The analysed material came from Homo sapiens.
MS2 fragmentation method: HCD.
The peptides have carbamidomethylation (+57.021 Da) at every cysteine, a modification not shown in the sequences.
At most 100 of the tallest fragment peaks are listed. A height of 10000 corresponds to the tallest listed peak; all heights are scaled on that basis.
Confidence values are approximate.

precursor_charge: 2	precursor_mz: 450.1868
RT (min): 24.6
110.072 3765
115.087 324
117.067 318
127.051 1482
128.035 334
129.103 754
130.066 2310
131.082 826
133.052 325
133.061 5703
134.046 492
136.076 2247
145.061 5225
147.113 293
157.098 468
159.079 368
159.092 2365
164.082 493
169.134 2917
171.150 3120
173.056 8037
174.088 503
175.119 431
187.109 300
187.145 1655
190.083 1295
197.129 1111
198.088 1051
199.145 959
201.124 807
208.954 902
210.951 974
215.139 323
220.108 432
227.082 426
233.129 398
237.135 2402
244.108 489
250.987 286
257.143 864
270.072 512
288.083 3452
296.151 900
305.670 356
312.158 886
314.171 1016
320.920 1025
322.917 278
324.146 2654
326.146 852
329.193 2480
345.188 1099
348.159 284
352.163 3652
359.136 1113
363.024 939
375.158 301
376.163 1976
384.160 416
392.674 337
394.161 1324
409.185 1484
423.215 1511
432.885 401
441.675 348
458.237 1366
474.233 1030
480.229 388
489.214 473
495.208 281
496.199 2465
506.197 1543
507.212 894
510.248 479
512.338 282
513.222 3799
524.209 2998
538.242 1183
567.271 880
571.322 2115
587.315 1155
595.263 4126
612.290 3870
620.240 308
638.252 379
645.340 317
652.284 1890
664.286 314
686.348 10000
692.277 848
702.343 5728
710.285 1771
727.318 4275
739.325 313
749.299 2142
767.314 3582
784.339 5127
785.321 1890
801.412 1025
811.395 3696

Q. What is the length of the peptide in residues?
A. 8 residues long.

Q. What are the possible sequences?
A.
1. N[+0.9840]GDVHWGN (prob. 99%)

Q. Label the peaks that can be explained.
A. H immonium at 110.072 | y1 at 133.061 | a2 at 145.061 | W immonium at 159.092 | b2 at 173.056 | y2 at 190.083 | VH internal at 237.135 | WG internal at 244.108 | b3-H2O at 270.072 | b3 at 288.083 | HW-CO internal at 296.151 | HW internal at 324.146 | DVH internal at 352.163 | y3-NH3 at 359.136 | b7-H2O++ at 375.158 | y3 at 376.163 | b7++ at 384.160 | y7++ at 392.674 | GDVH internal at 409.185 | VHW internal at 423.215 | parent-NH3++ at 441.675 | y4-H2O at 495.208 | y4-NH3 at 496.199 | b5-H2O at 506.197 | y4 at 513.222 | b5 at 524.209 | DVHW internal at 538.242 | y5-NH3 at 595.263 | y5 at 612.290 | b6-H2O at 692.277 | b6 at 710.285 | y6 at 727.318 | b7-H2O at 749.299 | b7 at 767.314 | y7 at 784.339

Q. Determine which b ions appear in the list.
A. b2, b3, b5, b6 and b7.

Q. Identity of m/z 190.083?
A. m/z 190.083 is labelled y2, which refers to the last 2 residues (GN), charge 1+.

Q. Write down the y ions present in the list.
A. y1, y2, y3, y4, y5, y6 and y7.